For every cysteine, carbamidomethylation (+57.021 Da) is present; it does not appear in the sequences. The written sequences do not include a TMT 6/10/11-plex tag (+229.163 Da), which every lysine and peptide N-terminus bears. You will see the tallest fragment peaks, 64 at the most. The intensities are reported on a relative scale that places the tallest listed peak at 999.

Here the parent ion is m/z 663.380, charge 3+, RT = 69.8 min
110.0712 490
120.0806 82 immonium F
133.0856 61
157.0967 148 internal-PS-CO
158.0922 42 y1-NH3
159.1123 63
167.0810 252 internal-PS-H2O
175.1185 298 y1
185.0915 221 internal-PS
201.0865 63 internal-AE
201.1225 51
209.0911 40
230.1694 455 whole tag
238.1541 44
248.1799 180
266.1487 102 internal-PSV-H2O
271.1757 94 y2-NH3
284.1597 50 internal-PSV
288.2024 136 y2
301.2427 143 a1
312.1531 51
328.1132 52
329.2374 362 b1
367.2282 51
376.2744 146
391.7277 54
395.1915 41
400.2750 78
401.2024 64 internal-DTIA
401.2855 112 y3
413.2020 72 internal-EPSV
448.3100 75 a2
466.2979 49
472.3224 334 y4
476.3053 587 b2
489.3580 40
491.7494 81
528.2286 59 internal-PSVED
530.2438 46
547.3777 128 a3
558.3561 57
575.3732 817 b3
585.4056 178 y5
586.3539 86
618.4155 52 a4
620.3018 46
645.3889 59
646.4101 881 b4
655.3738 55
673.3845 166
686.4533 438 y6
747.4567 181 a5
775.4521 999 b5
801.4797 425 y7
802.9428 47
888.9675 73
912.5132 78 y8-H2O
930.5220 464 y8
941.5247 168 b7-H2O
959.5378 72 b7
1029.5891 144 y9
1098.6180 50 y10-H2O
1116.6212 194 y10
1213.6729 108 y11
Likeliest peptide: VFVAEPSVEDTIAILR (99%)
Molecular formula: C88[13C]4H151N20[15N]O27
Theoretical neutral mass: 1987.1193 Da
Matched intensity: 81%
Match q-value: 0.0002
Observed mass: 1987.118 Da
Order taken from the database: none

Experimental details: Protease used: trypsin.